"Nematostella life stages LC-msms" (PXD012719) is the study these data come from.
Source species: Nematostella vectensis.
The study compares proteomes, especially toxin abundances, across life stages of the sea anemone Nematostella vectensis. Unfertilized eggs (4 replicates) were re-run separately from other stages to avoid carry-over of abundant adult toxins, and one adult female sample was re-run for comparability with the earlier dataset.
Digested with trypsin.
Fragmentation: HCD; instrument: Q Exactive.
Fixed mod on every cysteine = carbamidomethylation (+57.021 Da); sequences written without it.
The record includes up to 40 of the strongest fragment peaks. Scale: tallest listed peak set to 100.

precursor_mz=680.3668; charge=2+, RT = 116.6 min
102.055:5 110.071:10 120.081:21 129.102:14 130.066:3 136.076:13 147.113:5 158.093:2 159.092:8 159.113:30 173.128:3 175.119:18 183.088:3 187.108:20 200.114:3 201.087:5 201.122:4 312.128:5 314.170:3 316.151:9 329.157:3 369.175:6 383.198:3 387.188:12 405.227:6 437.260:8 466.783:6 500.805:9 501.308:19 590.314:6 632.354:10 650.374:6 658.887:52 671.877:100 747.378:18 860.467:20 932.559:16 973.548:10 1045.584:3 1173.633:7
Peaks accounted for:
175.119 y1
405.227 y3
632.354 y5
747.378 y6
860.467 y7
973.548 y8
1173.633 y10
187.108 b2
316.151 b3
387.188 b4
158.093 y1-NH3
369.175 b4-H2O
159.113 a2
314.170 internal EAL
102.055 immonium E
Call: SVEALLDQVMVR, probability 99%
Modified residues: none; Formula: C58H102N16O19S; Mass error: -2.7 ppm; Matched intensity: 35%; Bond coverage: 8 of 11; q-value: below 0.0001; Protein match: small monomeric GTPase (NEMVEDRAFT_v1g227824, A7RER3); Position in protein: 176-187; Protein's organism: Nematostella vectensis; Observed mass: 1358.719 Da